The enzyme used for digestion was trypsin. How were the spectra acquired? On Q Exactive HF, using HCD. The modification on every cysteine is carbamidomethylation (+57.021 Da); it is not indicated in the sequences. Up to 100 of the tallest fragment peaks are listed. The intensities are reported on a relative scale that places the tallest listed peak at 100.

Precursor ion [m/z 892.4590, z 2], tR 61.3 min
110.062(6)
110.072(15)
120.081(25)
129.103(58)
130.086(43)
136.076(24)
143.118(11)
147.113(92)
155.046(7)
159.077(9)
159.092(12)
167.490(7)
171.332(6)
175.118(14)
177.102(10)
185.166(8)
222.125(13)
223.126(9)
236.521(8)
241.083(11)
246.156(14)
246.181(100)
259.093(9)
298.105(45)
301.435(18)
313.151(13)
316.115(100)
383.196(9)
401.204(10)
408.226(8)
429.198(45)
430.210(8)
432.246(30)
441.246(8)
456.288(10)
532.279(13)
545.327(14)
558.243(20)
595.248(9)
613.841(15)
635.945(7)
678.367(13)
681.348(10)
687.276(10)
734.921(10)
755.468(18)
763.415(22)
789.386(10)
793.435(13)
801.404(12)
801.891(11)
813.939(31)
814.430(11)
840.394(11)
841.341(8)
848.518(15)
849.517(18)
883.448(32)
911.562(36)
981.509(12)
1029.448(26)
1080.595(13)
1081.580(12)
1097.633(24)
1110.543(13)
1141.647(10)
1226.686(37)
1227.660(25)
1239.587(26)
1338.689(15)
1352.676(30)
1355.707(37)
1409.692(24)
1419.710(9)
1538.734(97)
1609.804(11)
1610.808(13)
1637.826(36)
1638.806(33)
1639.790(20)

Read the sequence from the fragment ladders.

Precursor m/z 892.4590 at 2+ works out to 1782.903 Da neutral mass.

y series read C-terminus first; origin at water plus a proton (19.018):
y1 147.113: +128.095 = K
y2 246.181: +99.068 = V
y? 432.246: +186.065 = a gap, perhaps W, or A + D, or E + G
y? 545.327: +113.081 = L/I
y? 755.468: +210.141 = a gap, perhaps L/I + P
y? 911.562: +156.094 = R
y? 1097.633: +186.071 = a gap, perhaps W, or A + D, or E + G
y? 1226.686: +129.053 = E
Gap between the last y ion and the whole peptide (MH+): 557.22 = an open gap

b ions: N-terminus first, starting mass one proton (1.007):
b2 259.093: +258.086 = possibly E + E
b3 316.115: +57.022 = G
b4 429.198: +113.083 = L/I
b5 558.243: +129.045 = E
b? 1029.448: +471.205 = an open gap
b? 1239.587: +210.139 = a gap, perhaps L/I + P
b? 1352.676: +113.089 = L/I
b? 1409.692: +57.016 = G
b? 1538.734: +129.042 = E
End of the b ladder to MH+ - H2O: 227.17 = a gap, perhaps K + V

Together the steps give (258.086 Da)GLEE(186.071 Da)R(210.139 Da)LGEVK, with each open stretch written as its mass. L = Leu or Ile.

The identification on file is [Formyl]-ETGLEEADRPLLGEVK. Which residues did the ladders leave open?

[Formyl]-ET accounts for the 258.086 gap (calc. 258.085).
AD accounts for the 186.071 gap (calc. 186.064).
PL accounts for the 210.139 gap (calc. 210.137).
Total: 1782.900 Da calculated, 1782.903 Da from the precursor.

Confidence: fairly high, 90%
Explained peaks: y1-H2O (129.103), y1-NH3 (130.086), y1 (147.113), int TG (159.077), b2-H2O (241.083), y2 (246.181), b2 (259.093), b3-H2O (298.105), b3 (316.115), a4 (401.204), b4 (429.198), y4 (432.246), y8^2 (456.288), y5 (545.327), b5 (558.243), y11^2 (613.841), y12^2 (678.367), y7 (755.468), y14^2 (763.415), y15^2 (813.939), prec-H2O^2 (883.448), y8 (911.562), b9 (1029.448), y10 (1097.633), y11 (1226.686), b11 (1239.587), y12-NH3 (1338.689), b12 (1352.676), y12 (1355.707), b13 (1409.692), b14 (1538.734)